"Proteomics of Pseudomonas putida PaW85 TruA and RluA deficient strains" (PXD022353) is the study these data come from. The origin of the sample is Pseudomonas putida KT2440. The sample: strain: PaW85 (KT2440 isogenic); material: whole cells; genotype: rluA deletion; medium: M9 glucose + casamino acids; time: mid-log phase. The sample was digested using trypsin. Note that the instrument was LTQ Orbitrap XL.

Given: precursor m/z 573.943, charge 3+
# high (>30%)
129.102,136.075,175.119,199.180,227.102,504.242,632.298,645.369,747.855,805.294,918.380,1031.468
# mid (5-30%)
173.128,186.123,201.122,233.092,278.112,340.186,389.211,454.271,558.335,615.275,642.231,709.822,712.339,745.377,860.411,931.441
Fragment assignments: 136.075 [imm(Y)], 504.242 [y4], 632.298 [y5], 175.119 [y1], 389.211 [y3], 860.411 [b8], 340.186 [int PEL], 745.377 [y6], 278.112 [b2], 615.275 [y5-17], 931.441 [y8]
Match: YNPELTAADLQDVDR (99%)
Modifications: none
Formula: C73H114N20O28
Calculated monoisotopic mass: 1718.8111 Da
Intensity explained: 41%
Bond coverage: 8 of 14
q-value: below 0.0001
Residues the ladder does not order: Y1-N2, P3-A7, V13-D14